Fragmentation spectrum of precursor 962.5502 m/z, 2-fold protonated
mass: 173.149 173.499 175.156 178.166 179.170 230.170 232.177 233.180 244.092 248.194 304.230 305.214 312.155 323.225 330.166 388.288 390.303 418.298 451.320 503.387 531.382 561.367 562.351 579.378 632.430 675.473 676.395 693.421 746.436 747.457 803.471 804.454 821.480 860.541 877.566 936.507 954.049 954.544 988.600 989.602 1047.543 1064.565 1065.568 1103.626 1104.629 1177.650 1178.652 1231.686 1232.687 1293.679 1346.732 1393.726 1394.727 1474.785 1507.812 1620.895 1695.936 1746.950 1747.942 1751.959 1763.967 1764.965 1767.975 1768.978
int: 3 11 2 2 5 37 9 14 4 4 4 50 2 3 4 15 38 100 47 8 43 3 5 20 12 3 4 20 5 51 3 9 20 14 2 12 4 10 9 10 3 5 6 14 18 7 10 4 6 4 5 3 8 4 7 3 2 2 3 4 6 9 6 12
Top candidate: [+304.2071]-LITDLQDQNQK[+304.2071], 99%
Modified residues: a TMTpro tag on the N-terminus and a TMTpro tag on K11
Theoretical neutral mass: 1923.0922 Da
Mass error: -3.3 ppm
Explained intensity: 71%
From protein: Kinesin-1 heavy chain (Kif5b, Q2PQA9)
Taxon: Rattus norvegicus
Matched peaks: 451.320 is y1+, 579.378 is y2+, 693.421 is y3+, 821.480 is y4+, 936.507 is y5+, 1064.565 is y6+, 1177.650 is y7+, 1393.726 is y9+, 418.298 is b1+, 531.382 is b2+, 632.430 is b3+, 747.457 is b4+, 860.541 is b5+, 988.600 is b6+, 1103.626 is b7+, 1231.686 is b8+, 561.367 is y2-H2O+, 562.351 is y2-NH3+, 676.395 is y3-NH3+, 803.471 is y4-H2O+, 804.454 is y4-NH3+, 1047.543 is y6-NH3+, 390.303 is a1+, 503.387 is a2+, 244.092 is internal QD, 312.155 is internal ITD-H2O, 330.166 is internal ITD, 305.214 is whole tag, 989.602 is b6+ isotope, 1065.568 is y6+ isotope, 1104.629 is b7+ isotope

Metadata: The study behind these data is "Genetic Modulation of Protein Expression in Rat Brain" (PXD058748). Biological source: Rattus norvegicus. Sample conditions: material: whole brain. The enzyme used for digestion was trypsin. The mass spectrometer used was Orbitrap Fusion, with HCD as the fragmentation method.